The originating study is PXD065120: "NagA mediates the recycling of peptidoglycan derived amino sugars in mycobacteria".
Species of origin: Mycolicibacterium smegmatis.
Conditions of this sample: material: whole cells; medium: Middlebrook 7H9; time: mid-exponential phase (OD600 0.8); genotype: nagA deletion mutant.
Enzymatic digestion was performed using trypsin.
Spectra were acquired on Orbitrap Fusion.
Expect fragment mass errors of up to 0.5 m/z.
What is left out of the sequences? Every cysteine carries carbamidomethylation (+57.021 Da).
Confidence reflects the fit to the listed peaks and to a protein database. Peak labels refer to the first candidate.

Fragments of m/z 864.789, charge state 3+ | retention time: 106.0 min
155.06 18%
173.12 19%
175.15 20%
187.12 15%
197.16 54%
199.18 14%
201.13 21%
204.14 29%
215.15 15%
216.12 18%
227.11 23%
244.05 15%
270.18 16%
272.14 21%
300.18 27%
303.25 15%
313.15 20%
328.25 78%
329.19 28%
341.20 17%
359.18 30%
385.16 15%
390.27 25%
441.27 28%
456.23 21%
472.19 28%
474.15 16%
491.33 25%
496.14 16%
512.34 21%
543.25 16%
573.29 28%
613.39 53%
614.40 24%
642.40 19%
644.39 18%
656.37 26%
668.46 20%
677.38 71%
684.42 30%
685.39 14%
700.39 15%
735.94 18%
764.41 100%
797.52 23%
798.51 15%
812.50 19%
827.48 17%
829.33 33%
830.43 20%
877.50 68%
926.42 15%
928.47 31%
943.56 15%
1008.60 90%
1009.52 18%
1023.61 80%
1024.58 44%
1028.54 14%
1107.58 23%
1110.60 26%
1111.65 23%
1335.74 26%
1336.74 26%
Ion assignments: y1+ 175.15; y5+ 613.39; y6+ 684.42; y7+ 797.52; y8+ 926.42; y9+ 1023.61; y9++ 512.34; y10+ 1110.60; y13+ 1335.74; y13++ 668.46; y17++ 827.48; b2+ 215.15; b3+ 328.25; b4+ 441.27; b6+ 656.37; b2-H2O+ 197.16; a2+ 187.12; a3+ 300.18; y5+ M+1 614.40; y6+ M+1 685.39; y7+ M+1 798.51; y9+ M+1 1024.58
Putative IDs: {"(ac)-TALLNTPVSGSSSPGASPELAPELVR": "99%"}
Modified residues: acetylation on the N-terminus; Calculated mass: 2591.3443 Da; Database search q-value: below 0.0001; From protein: L-lysine-epsilon aminotransferase (lat, I7FH82); Order not fixed by the main ion series: T1-A2, N5-T6, P7-S9, G10-S13, P14-A16, P22-V25